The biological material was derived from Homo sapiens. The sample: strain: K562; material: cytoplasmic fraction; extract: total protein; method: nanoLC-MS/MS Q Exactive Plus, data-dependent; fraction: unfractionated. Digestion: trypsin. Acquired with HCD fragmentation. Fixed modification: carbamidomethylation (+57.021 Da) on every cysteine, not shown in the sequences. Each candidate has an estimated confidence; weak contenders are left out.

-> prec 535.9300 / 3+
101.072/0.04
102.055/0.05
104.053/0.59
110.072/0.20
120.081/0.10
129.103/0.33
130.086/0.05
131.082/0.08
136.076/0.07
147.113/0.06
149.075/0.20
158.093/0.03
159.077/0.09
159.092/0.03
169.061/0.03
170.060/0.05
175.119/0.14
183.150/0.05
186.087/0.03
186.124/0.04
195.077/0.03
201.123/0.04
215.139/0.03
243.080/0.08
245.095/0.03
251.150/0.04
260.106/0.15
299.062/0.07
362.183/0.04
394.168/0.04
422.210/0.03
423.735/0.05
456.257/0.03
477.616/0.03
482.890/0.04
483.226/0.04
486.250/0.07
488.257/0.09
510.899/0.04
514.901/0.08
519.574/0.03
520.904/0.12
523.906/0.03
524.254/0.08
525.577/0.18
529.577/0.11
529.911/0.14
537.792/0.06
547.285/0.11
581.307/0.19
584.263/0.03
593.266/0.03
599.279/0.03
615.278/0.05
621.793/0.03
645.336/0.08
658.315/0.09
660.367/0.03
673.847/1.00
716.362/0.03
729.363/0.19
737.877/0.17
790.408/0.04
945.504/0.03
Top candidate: MQGQSVEAALRMER
Chance of being right: 0.90
Elemental formula: C64H112N22O22S2; Monoisotopic mass: 1604.7763 Da; Precursor mass error: -5.1 ppm; Explained intensity: 48%; Backbone bonds with an ion: 8 of 13; Taxon: Homo sapiens; Neutral mass: 1604.768 Da; Residues whose order the peaks leave open: A8-E13
Fragment matches: y1+ = 175.119; y7++ = 423.735; y8++ = 488.257; y9++ = 537.792; y10++ = 581.307; y11++ = 645.336; y12++ = 673.847; y13++ = 737.877; b2+ = 260.106; y1-NH3+ = 158.093; y13-NH3++ = 729.363; b2-NH3+ = 243.080; internal QG = 186.087; imm(Q) = 101.072; imm(E) = 102.055; imm(M) = 104.053